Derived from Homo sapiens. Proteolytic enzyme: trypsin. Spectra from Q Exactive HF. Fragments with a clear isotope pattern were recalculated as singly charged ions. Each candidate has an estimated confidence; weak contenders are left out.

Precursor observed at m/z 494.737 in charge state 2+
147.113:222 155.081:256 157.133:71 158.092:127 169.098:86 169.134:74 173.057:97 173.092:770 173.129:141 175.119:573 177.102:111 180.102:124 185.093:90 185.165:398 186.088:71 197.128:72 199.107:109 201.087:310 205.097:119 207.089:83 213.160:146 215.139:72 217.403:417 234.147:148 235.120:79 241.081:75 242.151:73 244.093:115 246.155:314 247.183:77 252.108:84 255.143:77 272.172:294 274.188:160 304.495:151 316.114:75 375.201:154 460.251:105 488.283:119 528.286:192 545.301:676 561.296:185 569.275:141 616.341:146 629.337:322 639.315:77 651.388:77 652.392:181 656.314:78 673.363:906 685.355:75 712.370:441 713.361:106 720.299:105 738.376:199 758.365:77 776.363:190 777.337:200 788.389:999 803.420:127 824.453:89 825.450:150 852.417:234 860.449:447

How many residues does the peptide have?
10 amino acid residues.

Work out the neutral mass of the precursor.
Subtract 1.00728 from the m/z and multiply the result by 2: 987.459 Da.

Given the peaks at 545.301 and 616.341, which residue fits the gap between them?
The residue mass of alanine (A) is 71.037, which matches the gap of 71.040.

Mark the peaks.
[(175.12, "y1 +R"), (246.16, "y2 +A"), (375.20, "y3 +E"), (488.28, "y4 +L"), (545.30, "y5 +G"), (616.34, "y6 +A"), (673.36, "y7 +G"), (788.39, "y8 +D"), (201.09, "b2 +AE"), (316.11, "b3 +D"), (158.09, "y1-NH3"), (173.09, "a2"), (173.06, "internal DG"), (186.09, "internal GAG"), (242.15, "internal AGL"), (244.09, "internal DGA")]

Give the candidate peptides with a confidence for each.
AEDGAGLEAR - 99%

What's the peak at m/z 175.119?
What appears at m/z 175.119 is y1, namely the last residue (R), charge 1+.